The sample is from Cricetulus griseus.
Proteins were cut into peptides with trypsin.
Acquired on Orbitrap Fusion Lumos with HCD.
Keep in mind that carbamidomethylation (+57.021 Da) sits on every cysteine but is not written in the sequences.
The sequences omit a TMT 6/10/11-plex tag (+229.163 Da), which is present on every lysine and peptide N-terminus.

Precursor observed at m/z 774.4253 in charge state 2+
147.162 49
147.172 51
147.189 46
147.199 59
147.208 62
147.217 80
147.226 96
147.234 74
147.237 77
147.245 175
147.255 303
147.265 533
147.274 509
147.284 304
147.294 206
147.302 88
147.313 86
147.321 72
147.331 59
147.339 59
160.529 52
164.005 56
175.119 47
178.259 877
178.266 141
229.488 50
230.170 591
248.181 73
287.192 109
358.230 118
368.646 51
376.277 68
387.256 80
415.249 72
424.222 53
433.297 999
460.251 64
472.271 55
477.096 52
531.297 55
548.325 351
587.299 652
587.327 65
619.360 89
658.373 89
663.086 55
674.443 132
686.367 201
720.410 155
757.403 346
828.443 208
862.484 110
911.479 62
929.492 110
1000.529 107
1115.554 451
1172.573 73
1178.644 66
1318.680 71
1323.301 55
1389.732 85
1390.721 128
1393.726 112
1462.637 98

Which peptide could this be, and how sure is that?
GQGDVAATAN[Deamidated]GK
Match confidence: 99%

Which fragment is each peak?
intact tag (230.17), b1 (287.19), y1 (376.28), a2 (387.26), b2 (415.25), y2 (433.30), b3 (472.27), y3-17 (531.30), y3 (548.33), b4 (587.30), y4 (619.36), a5 (658.37), b5 (686.37), y5 (720.41), b6 (757.40), b7 (828.44), y7 (862.48), b8-18 (911.48), b8 (929.49), b9 (1000.53), b10 (1115.55), b11 (1172.57)

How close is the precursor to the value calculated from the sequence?
Calculated m/z: 774.4251; error: +0.2 ppm.

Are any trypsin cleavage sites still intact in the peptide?
No missed sites.

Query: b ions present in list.
b1, b2, b3, b4, b5, b6, b7, b8, b9, b10 and b11.